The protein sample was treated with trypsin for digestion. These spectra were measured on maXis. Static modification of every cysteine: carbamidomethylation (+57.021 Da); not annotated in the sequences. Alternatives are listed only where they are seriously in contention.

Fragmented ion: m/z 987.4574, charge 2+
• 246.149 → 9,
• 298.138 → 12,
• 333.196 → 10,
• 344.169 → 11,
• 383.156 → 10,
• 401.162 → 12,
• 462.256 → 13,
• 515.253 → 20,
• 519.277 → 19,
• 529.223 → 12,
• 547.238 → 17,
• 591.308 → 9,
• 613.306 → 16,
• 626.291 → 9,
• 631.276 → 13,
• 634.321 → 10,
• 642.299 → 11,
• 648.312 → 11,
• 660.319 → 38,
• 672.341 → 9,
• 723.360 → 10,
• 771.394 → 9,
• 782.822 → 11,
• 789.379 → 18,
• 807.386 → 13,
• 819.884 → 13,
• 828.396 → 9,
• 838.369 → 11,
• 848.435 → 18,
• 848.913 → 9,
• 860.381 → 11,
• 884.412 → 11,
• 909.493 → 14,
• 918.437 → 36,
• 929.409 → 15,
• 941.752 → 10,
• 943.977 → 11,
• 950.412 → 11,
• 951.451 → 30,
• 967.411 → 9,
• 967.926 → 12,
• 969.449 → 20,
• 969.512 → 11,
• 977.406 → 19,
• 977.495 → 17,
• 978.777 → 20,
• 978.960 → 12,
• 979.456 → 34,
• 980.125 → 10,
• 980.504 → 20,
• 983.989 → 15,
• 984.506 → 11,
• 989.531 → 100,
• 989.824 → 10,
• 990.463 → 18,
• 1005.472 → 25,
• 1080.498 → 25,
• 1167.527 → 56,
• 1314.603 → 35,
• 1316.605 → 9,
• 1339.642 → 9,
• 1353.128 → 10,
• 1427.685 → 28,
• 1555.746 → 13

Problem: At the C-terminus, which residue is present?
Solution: Lysine, written K.

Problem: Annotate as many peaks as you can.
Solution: y4 (462.26), y5 (519.28), y7 (723.36), y9 (951.45), y10 (1080.50), y11 (1167.53), y12 (1314.60), y13 (1427.69), y14 (1555.75), b5 (547.24), b6 (660.32), b7 (807.39), y15-H2O 2+ (819.88), b4-H2O (401.16), b5-H2O (529.22), b6-H2O (642.30), b7-H2O (789.38), prec-NH3 2+ (978.96)

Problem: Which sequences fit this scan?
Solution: DTTTQLFSENNGFGSIDK
Assignment confidence: confident, 99%